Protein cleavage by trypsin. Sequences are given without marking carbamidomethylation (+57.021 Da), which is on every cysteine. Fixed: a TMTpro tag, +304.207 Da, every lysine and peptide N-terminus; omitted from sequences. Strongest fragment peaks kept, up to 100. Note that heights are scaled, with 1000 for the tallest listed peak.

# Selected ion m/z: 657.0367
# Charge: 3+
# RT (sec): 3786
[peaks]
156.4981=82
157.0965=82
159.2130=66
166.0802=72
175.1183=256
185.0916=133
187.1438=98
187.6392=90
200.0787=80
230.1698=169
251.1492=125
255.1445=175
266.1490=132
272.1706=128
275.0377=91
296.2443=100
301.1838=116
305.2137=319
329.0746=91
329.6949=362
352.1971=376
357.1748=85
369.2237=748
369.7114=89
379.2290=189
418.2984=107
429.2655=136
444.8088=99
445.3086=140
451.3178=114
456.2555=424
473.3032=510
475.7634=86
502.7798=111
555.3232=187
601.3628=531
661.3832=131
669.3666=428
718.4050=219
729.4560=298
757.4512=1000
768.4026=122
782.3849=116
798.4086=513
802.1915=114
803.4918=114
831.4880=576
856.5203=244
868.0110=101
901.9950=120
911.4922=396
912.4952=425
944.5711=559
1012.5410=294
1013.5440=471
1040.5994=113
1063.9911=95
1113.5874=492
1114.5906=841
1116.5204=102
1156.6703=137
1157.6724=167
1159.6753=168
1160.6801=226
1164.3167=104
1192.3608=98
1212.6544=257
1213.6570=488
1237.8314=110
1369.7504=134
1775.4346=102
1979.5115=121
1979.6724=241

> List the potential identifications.
PAQGVVTTLENVSPPR (confidence 0.99)

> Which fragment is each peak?
757.4512 is b5 | 369.2237 is y3 | 601.3628 is b3 | 798.4086 is y7 | 473.3032 is b2 | 1113.5874 is y10 | 669.3666 is y6 | 912.4952 is y8 isotope | 456.2555 is y4 | 911.4922 is y8 | 352.1971 is y3-NH3 | 305.2137 is intact tag | 729.4560 is a5 | 1012.5410 is y9 | 1212.6544 is y11 | 175.1183 is y1 | 856.5203 is b6 | 555.3232 is y5 | 255.1445 is y2-NH3 | 445.3086 is a2 | 185.0916 is int. SP | 272.1706 is y2 | 1040.5994 is b8-H2O | 357.1748 is int. LEN | 157.0965 is int. GV

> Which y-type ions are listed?
y1, y2, y3, y4, y5, y6, y7, y8, y9, y10 and y11.